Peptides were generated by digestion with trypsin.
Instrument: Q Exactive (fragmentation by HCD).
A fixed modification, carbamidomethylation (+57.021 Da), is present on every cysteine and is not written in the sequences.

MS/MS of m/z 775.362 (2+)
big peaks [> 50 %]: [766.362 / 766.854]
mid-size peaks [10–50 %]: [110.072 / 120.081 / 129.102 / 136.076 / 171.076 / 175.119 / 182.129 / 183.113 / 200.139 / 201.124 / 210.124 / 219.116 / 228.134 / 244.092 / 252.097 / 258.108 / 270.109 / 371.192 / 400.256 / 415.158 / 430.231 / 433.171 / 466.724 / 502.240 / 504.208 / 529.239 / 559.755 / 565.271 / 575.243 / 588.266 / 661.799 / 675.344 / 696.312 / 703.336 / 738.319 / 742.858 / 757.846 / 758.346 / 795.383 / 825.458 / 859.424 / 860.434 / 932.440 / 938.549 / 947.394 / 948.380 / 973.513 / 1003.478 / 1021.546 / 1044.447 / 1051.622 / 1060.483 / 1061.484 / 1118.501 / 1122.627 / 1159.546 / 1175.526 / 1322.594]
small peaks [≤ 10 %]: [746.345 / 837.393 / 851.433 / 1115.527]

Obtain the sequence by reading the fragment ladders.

Neutral mass 1548.709 Da (precursor m/z 775.362, 2+).

y series (read from the C-terminus; start 19.018, water plus a proton):
y1 175.119: +156.101 = R
y? 565.271: +390.152 = a gap (residues unknown)
y? 696.312: +131.041 = M
y? 795.383: +99.071 = V
y? 932.440: +137.057 = H
y? 1003.478: +71.038 = A
y? 1118.501: +115.023 = tentatively D
y? 1175.526: +57.025 = G
y? 1322.594: +147.068 = F
From: last y ion; to: whole peptide (MH+); difference: 227.12 = a gap that could be A + R, or L/I + N, or Q + V

That gives <gap 227.12>FG<gap 115.023>AHVM<gap 390.152>R; these steps do not settle the rest.

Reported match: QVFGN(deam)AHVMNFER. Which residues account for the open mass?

Gap 227.12 -> QV (227.127)
Gap 115.023 -> N(deam) (115.027)
Gap 390.152 -> NFE (390.154)
Whole peptide: calculated 1548.714 Da, measured 1548.709.

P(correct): 99%
Peak assignments: 175.12 y1, 565.27 y4, 696.31 y5, 795.38 y6, 932.44 y7, 466.72 y7^2, 1003.48 y8, 502.24 y8^2, 1118.50 y9, 559.76 y9^2, 1175.53 y10, 588.27 y10^2, 1322.59 y11, 661.80 y11^2, 228.13 b2, 210.12 b2-18, 529.24 b5-18, 738.32 b7-17, 837.39 b8-17, 200.14 a2, 766.36 p-18^2, 766.85 p-17^2, 244.09 int GN(deam)A, 110.07 H immonium, 120.08 F immonium